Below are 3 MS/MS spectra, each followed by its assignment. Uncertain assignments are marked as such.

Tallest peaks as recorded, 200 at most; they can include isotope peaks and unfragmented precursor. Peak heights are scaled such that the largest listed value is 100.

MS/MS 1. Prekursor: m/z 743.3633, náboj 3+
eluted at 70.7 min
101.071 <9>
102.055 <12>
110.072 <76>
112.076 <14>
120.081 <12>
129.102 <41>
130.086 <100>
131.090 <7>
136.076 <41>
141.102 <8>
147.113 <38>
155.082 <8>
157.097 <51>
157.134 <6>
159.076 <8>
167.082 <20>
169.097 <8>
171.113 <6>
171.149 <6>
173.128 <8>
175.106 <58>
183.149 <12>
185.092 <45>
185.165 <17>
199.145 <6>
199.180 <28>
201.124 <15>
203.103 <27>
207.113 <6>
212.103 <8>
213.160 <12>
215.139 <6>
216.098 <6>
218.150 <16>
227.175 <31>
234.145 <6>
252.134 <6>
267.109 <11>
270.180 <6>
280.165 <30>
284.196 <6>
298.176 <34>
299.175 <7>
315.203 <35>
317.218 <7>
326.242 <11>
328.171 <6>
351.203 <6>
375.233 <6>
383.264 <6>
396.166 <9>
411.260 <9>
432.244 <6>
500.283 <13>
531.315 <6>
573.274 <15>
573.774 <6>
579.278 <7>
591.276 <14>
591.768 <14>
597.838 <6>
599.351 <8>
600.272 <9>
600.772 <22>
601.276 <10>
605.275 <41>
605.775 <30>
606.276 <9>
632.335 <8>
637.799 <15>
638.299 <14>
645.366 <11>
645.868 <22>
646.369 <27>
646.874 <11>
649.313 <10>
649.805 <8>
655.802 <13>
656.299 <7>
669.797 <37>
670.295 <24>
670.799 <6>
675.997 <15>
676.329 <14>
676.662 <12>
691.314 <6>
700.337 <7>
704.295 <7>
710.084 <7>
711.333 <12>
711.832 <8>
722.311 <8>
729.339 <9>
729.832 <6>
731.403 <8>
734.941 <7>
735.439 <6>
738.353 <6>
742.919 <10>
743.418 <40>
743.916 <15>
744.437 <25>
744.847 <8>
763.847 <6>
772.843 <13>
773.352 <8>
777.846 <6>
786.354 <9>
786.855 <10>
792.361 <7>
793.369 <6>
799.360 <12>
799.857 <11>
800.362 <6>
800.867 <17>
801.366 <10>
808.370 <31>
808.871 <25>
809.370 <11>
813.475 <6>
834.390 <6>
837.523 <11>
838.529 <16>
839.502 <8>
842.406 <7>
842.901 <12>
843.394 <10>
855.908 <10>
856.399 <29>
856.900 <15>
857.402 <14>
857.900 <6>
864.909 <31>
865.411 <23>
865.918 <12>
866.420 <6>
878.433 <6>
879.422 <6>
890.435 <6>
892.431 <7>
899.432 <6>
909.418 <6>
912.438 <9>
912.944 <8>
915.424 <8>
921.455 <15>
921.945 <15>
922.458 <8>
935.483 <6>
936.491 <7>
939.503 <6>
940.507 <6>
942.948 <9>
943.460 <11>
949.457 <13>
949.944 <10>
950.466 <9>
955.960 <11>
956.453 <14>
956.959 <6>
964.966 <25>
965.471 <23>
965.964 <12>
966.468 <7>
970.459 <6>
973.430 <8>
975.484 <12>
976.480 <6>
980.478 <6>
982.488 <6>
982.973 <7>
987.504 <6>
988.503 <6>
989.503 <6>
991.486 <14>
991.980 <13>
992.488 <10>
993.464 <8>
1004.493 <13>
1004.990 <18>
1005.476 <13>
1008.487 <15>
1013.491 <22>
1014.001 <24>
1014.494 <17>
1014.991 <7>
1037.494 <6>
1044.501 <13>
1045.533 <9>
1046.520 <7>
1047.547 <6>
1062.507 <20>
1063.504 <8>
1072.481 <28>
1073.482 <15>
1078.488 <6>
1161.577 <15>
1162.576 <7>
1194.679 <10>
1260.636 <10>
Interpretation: TTPSIIAYTQDGETLVGQPAK, carrying a calcium ion in place of two protons (+37.947 Da) at an undetermined site, probability 90%
Measured neutral mass: 2227.068 Da
Matched peaks:
130.086	y1-NH3+
175.106	a2+
185.092	b2-H2O+
129.102	y1-H2O+
136.076	immonium Y
147.113	y1+
315.203	y3+
298.176	y3-NH3+
808.370	y15++
864.909	y16++
856.399	y16-NH3++
203.103	b2+
964.966	y18++
808.871	y15++ M+1
1014.001	y19++ M+1
965.471	y18++ M+1
865.411	y16++ M+1
1013.491	y19++
1004.990	y19-NH3++
1014.494	y19++ M+2
218.150	y2+
856.900	y16-NH3++ M+1
675.997	y19+++
201.124	y2-NH3+
921.455	y17++
676.329	y19+++ M+1
857.402	y16-NH3++ M+2
956.453	y18-H2O++ M+1
1004.493	y19-H2O++
772.843	y14++
500.283	y5+
676.662	y19+++ M+2
965.964	y18++ M+2
865.918	y16++ M+2
799.360	y15-H2O++
955.960	y18-H2O++
799.857	y15-H2O++ M+1
809.370	y15++ M+2
855.908	y16-H2O++
411.260	int(PSII)
912.438	y17-H2O++
101.071	immonium Q
912.944	y17-H2O++ M+1
599.351	y6+
1014.991	y19++ M+3
966.468	y18++ M+3
131.090	y1-NH3+ M+1
691.314	y13++
813.475	y8+
800.362	y15-H2O++ M+2
956.959	y18-H2O++ M+2
980.478	y9+
763.847	y14-H2O++
270.180	int(LVG)
857.900	y16-NH3++ M+3
866.420	y16++ M+3
1037.494	y10+

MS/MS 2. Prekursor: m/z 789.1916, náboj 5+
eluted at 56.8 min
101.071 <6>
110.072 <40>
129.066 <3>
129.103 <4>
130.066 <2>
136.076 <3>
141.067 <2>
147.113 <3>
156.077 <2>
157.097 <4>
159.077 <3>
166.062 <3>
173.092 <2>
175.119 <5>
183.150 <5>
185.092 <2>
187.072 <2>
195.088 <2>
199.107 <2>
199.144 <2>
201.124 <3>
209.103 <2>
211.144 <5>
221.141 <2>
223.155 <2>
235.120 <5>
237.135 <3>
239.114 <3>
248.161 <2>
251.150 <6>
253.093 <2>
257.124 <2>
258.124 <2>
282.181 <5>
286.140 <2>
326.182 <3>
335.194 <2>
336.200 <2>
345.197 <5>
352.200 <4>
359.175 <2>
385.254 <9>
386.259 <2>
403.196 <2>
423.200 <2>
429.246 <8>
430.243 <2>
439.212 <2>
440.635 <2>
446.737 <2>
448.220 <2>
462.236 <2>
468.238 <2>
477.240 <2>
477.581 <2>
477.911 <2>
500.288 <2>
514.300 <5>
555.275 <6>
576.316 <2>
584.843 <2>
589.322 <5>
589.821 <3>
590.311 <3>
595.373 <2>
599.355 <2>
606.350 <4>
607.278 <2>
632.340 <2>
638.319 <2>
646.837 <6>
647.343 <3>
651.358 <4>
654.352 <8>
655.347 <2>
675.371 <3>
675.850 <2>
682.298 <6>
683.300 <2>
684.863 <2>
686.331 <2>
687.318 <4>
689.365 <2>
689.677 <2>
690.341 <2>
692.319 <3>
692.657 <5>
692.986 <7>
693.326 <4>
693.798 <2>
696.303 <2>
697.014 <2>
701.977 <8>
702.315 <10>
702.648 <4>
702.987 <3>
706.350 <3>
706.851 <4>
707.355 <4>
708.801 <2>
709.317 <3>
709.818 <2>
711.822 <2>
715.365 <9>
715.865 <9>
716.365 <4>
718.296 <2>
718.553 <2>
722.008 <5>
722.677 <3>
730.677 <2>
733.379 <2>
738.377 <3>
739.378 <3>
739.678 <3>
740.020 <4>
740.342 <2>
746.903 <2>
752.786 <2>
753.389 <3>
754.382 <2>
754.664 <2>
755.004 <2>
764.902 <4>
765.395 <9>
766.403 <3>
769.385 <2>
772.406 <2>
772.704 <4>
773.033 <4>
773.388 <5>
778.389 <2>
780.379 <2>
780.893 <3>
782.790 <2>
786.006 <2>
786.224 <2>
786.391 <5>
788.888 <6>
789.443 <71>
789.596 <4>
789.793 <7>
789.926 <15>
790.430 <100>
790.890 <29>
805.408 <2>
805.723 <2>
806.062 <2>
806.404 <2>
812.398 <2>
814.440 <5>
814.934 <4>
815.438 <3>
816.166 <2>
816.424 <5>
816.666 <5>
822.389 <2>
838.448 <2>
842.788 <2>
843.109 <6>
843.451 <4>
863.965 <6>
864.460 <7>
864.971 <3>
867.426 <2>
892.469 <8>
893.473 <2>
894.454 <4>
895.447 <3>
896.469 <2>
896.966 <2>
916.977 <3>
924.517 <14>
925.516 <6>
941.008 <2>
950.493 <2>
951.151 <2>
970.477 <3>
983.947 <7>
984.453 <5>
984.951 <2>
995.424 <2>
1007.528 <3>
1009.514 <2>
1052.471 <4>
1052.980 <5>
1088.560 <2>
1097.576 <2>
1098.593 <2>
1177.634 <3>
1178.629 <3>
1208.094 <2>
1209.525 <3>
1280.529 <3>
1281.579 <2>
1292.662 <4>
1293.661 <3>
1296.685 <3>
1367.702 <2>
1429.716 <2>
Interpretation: WATHGEPSEVNAHPHVSEHIVVVHN(+0.98)GIIENHEPLR, probability 99%
Calculated monoisotopic mass: 3940.9357 Da | Error: -3.6 ppm | Measured neutral mass: 3940.922 Da
Matched peaks:
110.072	immonium H
715.365	y12++
385.254	y3+
715.865	y12++ M+1
765.395	y6+
864.460	y15++ M+1
682.298	b6+
863.965	y15++
646.837	y11++
175.119	y1+
814.440	y14++
514.300	y4+
589.322	y10++
1292.662	y11+
651.358	y5+
764.902	y13++
894.454	y7+
716.365	y12++ M+2
707.355	y12-NH3++ M+1
687.318	int(PHVSEH)
706.851	y12-NH3++
1177.634	y10+
766.403	y6+ M+1
589.821	y10++ M+1
706.350	y12-H2O++
1293.661	y11+ M+1
647.343	y11++ M+1
1178.629	y10+ M+1
1007.528	y8+
326.182	y5++
842.788	y22+++
1367.702	y24++
386.259	y3+ M+1
1088.560	y19-NH3++
638.319	y11-NH3++
359.175	b3+
683.300	b6+ M+1
1429.716	y12+
258.124	b2+
995.424	b9+
423.200	int(HN(+0.98)GI)
286.140	int(N(+0.98)GI)
477.240	y12+++
805.408	b22+++
439.212	y7-NH3++
576.316	y15+++

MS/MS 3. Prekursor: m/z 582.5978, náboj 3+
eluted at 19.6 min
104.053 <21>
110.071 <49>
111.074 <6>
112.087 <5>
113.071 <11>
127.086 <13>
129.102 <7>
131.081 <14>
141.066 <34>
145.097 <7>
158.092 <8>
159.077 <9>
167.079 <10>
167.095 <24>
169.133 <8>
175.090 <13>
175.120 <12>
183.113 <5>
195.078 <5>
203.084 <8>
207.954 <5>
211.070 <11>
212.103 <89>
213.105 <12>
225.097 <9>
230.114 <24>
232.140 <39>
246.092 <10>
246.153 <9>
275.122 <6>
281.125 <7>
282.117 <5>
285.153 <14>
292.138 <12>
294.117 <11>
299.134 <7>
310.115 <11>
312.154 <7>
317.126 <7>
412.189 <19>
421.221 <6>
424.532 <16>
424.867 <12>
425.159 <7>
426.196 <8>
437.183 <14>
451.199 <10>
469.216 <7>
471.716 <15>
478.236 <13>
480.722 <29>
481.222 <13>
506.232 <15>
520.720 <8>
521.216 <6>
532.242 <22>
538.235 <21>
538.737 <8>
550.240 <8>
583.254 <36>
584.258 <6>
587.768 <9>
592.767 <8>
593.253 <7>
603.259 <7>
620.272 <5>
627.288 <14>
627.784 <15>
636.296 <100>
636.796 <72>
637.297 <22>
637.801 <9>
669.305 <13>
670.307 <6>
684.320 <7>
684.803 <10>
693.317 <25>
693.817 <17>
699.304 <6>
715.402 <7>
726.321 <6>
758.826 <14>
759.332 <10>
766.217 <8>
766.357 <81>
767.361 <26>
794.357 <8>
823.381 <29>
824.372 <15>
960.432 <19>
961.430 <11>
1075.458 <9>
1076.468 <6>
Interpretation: GTAMNPVDH(+57.02)PHGGGEGR, probability 50%; GTAMNPVDHPH(+57.02)GGGEGR, probability 20%
The site of the modification is ambiguous.
Measured neutral mass: 1744.772 Da
Matched peaks under the best match:
636.296	b12++
212.103	b3-H2O+
766.357	y8+
636.796	b12++ M+1
110.071	immonium H
232.140	y2+
141.066	b2-H2O+
480.722	y9++
767.361	y8+ M+1
693.317	b14++
230.114	b3+
637.297	b12++ M+2
532.242	y6+
538.235	y10++
104.053	immonium M
960.432	y9+
693.817	b14++ M+1
506.232	int(PVDH(+57.02))
627.784	y12-NH3++
471.716	y9-H2O++
627.288	b12-H2O++
131.081	a2+
758.826	y14++
175.090	int(AM-CO)
669.305	y7+
481.222	y9++ M+1
213.105	b3-H2O+ M+1
175.120	y1+
292.138	int(H(+57.02)P)
961.430	y9+ M+1
310.115	int(DH(+57.02))
246.092	int(MN)
684.803	b14-NH3++
759.332	y14++ M+1
1075.458	y10+
159.077	b2+
637.801	b12++ M+3
587.768	y11++
538.737	y10++ M+1
203.084	int(AM)
158.092	y1-NH3+
426.196	int(NPVD)
794.357	y15++
317.126	int(AMN)
312.154	int(PVD)
684.320	y13-H2O++
1076.468	y10+ M+1
670.307	y7+ M+1
111.074	immonium H M+1
112.087	immonium R-NH3
282.117	int(DH(+57.02)-CO)

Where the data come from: Protease: trypsin. Setup: Q Exactive HF, HCD.